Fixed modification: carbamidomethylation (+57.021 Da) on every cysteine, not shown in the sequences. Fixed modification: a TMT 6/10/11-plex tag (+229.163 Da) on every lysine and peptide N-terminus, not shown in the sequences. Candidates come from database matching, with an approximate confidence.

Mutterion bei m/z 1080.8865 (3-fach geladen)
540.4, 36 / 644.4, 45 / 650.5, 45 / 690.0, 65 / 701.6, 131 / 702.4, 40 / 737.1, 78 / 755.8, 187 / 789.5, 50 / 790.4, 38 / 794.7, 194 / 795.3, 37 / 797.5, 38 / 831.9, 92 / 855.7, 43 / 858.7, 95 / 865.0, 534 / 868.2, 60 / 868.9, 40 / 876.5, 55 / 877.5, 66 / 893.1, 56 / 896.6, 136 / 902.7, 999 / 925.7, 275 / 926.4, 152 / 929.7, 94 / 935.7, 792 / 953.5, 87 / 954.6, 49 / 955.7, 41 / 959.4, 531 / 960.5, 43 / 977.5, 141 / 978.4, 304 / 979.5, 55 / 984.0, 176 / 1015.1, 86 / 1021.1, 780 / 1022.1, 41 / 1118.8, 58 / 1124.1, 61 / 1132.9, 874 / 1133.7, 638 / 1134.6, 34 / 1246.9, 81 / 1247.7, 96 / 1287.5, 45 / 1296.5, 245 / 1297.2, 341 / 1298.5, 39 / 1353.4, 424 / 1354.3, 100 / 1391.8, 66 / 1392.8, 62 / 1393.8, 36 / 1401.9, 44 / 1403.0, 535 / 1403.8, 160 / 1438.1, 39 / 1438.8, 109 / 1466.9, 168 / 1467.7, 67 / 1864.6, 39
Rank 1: FGAFHSPALEDADFDGKPMVLVAGQY
Conf.: 0.99
Alternatives: none in contention
Modified residues: only the fixed ones
Molecular formula: C144[13C]8H224N32[15N]2O42S
Theoretical neutral mass: 3239.6367 Da
Error: +0.3 ppm
Backbone bonds with an ion: 12 of 25
Organism: Homo sapiens
Observed mass: 3239.638 Da
Residues whose order the peaks leave open: F1-H5, P7-E10, G16-K17, P18-M19, L21-A23, G24-Y26
Peaks accounted for:
  650.5 y6
  977.5 y9
  1391.8 y11
  978.4 y16++
  789.5 b5
  876.5 b6
  701.6 b11++
  737.1 b12++
  794.7 b13++
  868.2 b14++
  925.7 b15++
  1132.9 b17++
  755.8 b17+++
  1246.9 b19++
  1296.5 b20++
  1438.1 b23++
  1392.8 y11 isotope

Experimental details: Sample from Homo sapiens. The sample: fraction: 18. The peptides come from proteins digested with trypsin. The instrument in this experiment was Orbitrap Fusion Lumos; ions were fragmented by CID. Fragment tolerance: 0.5 m/z.